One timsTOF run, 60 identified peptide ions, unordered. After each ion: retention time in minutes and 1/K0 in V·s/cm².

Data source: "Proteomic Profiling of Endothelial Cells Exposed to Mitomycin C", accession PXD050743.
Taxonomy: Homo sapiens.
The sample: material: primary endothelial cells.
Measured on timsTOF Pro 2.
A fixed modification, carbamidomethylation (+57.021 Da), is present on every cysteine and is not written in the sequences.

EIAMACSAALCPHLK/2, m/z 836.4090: 29.8 min, 1/K0 1.114
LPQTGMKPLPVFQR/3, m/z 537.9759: 35.0 min, 1/K0 0.802
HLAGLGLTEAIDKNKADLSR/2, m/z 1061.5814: 28.3 min, 1/K0 1.290
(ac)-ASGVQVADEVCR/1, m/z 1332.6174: 24.6 min, 1/K0 1.554
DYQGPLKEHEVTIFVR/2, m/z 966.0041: 34.0 min, 1/K0 1.170
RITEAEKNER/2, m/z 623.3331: 5.2 min, 1/K0 0.885
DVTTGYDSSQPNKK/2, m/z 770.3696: 7.7 min, 1/K0 1.026
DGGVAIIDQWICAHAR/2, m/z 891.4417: 53.8 min, 1/K0 1.153
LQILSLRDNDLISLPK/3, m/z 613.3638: 53.1 min, 1/K0 0.882
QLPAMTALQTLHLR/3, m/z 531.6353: 50.7 min, 1/K0 0.849
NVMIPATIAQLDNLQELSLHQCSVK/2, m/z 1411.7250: 57.1 min, 1/K0 1.507
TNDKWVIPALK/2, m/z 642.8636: 34.9 min, 1/K0 0.953
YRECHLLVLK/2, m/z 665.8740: 19.2 min, 1/K0 0.969
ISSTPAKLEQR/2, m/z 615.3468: 9.3 min, 1/K0 0.962
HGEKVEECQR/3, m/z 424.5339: 3.9 min, 1/K0 0.739
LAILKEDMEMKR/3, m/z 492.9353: 22.8 min, 1/K0 0.781
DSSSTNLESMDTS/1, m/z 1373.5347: 17.0 min, 1/K0 1.546
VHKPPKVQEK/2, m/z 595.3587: 5.3 min, 1/K0 0.895
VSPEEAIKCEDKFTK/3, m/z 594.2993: 19.8 min, 1/K0 0.859
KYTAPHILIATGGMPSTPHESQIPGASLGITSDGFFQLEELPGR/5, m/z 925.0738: 56.6 min, 1/K0 1.169
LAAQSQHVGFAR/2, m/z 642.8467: 12.1 min, 1/K0 0.968
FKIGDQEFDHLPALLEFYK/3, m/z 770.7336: 58.1 min, 1/K0 0.912
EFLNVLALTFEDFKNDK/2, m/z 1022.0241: 61.7 min, 1/K0 1.280
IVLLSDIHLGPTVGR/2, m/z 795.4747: 50.0 min, 1/K0 1.092
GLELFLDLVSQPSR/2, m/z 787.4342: 61.2 min, 1/K0 1.080
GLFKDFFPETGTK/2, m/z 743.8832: 43.3 min, 1/K0 1.022
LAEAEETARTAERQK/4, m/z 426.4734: 6.6 min, 1/K0 0.733
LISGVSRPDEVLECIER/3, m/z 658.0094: 41.8 min, 1/K0 0.859
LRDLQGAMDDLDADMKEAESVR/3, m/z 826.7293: 46.6 min, 1/K0 1.034
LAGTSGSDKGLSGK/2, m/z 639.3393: 7.3 min, 1/K0 0.954
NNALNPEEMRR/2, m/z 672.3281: 12.1 min, 1/K0 0.949
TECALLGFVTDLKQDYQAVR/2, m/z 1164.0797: 57.5 min, 1/K0 1.348
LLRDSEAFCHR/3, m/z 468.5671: 11.5 min, 1/K0 0.772
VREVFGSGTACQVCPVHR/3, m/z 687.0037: 17.7 min, 1/K0 0.922
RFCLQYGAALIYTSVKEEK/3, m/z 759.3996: 45.3 min, 1/K0 1.019
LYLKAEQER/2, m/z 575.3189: 10.8 min, 1/K0 0.938
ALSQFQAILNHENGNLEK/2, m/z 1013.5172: 38.0 min, 1/K0 1.196
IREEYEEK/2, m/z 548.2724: 6.7 min, 1/K0 0.898
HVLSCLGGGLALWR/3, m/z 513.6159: 47.6 min, 1/K0 0.836
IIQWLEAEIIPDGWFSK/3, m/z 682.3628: 62.4 min, 1/K0 0.955
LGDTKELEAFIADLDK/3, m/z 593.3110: 57.0 min, 1/K0 0.798
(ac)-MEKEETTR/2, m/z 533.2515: 7.7 min, 1/K0 0.875
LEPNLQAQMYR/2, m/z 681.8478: 25.4 min, 1/K0 0.949
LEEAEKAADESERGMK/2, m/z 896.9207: 9.4 min, 1/K0 1.110
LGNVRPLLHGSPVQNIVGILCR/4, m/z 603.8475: 53.4 min, 1/K0 0.894
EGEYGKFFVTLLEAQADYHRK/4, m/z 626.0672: 51.7 min, 1/K0 0.848
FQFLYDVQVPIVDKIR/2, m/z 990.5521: 57.8 min, 1/K0 1.203
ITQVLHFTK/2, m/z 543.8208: 20.8 min, 1/K0 0.891
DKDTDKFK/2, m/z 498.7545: 5.4 min, 1/K0 0.818
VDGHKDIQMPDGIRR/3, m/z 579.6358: 13.8 min, 1/K0 0.853
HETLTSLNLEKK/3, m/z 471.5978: 15.5 min, 1/K0 0.782
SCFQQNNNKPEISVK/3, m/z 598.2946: 14.1 min, 1/K0 0.845
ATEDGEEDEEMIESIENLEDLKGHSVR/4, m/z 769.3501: 49.5 min, 1/K0 0.953
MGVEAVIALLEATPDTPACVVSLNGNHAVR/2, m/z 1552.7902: 61.9 min, 1/K0 1.511
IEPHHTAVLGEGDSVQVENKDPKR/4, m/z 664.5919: 12.3 min, 1/K0 0.926
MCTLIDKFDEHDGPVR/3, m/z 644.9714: 29.5 min, 1/K0 0.867
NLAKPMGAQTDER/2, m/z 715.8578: 9.2 min, 1/K0 0.997
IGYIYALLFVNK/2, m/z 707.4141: 60.4 min, 1/K0 1.005
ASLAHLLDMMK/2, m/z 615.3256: 48.1 min, 1/K0 0.958
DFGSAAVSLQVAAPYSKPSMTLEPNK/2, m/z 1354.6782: 46.8 min, 1/K0 1.447